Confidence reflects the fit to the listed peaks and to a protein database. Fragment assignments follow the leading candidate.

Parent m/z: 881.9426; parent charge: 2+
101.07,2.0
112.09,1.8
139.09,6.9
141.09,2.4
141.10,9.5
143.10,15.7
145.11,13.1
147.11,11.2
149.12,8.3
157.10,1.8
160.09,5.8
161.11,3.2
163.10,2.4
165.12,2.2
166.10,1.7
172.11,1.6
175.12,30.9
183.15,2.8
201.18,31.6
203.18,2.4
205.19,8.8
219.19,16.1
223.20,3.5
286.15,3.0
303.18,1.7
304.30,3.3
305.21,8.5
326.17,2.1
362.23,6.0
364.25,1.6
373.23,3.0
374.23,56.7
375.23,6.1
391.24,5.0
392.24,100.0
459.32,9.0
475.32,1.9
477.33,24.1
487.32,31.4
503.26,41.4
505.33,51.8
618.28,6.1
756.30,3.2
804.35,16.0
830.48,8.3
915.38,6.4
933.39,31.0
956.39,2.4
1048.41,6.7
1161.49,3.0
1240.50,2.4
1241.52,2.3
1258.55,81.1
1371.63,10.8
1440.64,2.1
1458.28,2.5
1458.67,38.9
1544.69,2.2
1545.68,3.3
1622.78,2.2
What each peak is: {"175.12": "y1 +R", "303.18": "y2 +Q", "503.26": "y4 +EA", "618.28": "y5 +D", "804.35": "y7 +GE", "933.39": "y8 +E", "1048.41": "y9 +D", "1161.49": "y10 +L", "1258.55": "y11 +P", "1371.63": "y12 +I", "392.24": "b1 +(itraq8)-S", "505.33": "b2 +I", "830.48": "b5 +PLD", "286.15": "y2-NH3", "915.38": "y8-H2O", "1241.52": "y11-NH3", "487.32": "b2-H2O", "364.25": "a1", "477.33": "a2", "326.17": "internal PLD", "101.07": "imm. Q", "112.09": "imm. R-NH3", "305.21": "whole tag"}
Shortlist:
  (itraq8)-SIPLDEGEDEAQR (confidence 99%)
Formula: C66[13C]7H119N20[15N]O29; Precursor mass error: +1.1 ppm; Explained intensity: 61%; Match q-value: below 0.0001; Taxon: Acanthochromis polyacanthus; Residues the ladder does not order: G7-E8, E10-A11

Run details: The material is from Acanthochromis polyacanthus. Recorded for this sample: material: whole brain; time: juvenile, 5 weeks old; extract: protein, tryptic peptides, SCX fractionated; mixed channels: control and elevated CO2 (short-term, long-term, inter-generational) for sensitive and tolerant parental phenotypes. Proteins were digested with trypsin. The experiment used Q Exactive HF as its mass spectrometer.